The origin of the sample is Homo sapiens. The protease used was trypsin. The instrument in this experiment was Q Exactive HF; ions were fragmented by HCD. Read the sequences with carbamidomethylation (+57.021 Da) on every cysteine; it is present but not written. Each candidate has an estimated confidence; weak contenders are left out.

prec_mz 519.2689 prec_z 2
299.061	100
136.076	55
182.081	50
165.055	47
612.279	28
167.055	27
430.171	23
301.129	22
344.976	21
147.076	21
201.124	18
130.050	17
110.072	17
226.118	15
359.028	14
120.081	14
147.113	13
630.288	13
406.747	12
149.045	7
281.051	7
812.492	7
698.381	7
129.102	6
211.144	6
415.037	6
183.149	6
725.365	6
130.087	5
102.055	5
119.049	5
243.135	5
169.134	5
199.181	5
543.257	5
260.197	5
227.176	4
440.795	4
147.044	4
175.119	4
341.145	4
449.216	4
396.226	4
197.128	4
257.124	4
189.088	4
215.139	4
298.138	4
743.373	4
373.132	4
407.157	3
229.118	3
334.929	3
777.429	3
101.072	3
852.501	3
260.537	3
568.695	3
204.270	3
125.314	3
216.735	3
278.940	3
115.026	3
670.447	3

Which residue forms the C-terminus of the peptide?
Residue: tyrosine (Y).

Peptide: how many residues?
The peptide has 8 residues.

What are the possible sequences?
YHEISIIY - 99%

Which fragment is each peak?
y_1 (182.081), b_2 (301.129), b_3 (430.171), b_4 (543.257), b_5 (630.288), b_6 (743.373), b_5-H2O (612.279), b_6-H2O (725.365), imm(E) (102.055), imm(H) (110.072), imm(Y) (136.076)

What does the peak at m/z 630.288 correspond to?
m/z 630.288: b_5, the first 5 residues (YHEIS), charge 1+.

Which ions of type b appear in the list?
b2, b3, b4, b5 and b6.

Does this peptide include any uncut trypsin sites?
Missed cleavages: none.